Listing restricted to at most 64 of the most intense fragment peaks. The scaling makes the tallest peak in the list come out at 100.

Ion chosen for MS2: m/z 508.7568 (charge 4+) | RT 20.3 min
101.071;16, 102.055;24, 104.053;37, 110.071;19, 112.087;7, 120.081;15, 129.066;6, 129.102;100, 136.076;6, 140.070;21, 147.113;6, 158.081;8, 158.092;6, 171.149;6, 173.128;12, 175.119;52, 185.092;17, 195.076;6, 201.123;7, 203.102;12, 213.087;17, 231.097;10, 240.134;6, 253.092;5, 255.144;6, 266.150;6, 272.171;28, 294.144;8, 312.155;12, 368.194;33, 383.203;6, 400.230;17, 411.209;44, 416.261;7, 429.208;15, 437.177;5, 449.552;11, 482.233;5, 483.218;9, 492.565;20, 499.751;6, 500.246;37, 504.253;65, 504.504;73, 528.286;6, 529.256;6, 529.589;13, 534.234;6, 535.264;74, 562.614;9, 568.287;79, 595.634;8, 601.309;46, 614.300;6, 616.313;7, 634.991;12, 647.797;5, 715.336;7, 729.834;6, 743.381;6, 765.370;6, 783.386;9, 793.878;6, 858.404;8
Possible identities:
1. ETVVKEDEGRRESINDR	99%
PTMs: none | Formula: C81H138N28O33 | Precursor mass error: -0.0 ppm | Cleavages seen: 9 of 16 | From protein: Tyrosine-protein kinase BAZ1B (BAZ1B, Q9UIG0) | Position in protein: 177-193 | Organism: Homo sapiens | Observed mass: 2030.998 Da | Residues the ladder does not order: G9-D16
Assignments:
mz,ion
175.119,y_1
368.194,y_9+++
616.313,y_10++
411.209,y_10+++
449.552,y_11+++
492.565,y_12+++
535.264,y_13+++
568.287,y_14+++
601.309,y_15+++
634.991,y_16+++
231.097,b_2
158.092,y_1-NH3
500.246,y_4-NH3
294.144,y_5-NH3++
715.336,y_6-H2O
729.834,y_12-NH3++
793.878,y_13-NH3++
213.087,b_2-H2O
312.155,b_3-H2O
783.386,b_7-H2O
102.055,a_1
203.102,a_2
504.253,parent-H2O++++
504.504,parent-NH3++++
173.128,int TV-CO
201.123,int TV
112.087,imm(R-NH3)

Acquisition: Taxonomy: Homo sapiens. Conditions of this sample: method: strong cation exchange fractionation; extract: strong cation exchange peptide fraction; fraction: SCX fraction 5. The proteins underwent trypsin digestion. Fragmentation technique: HCD.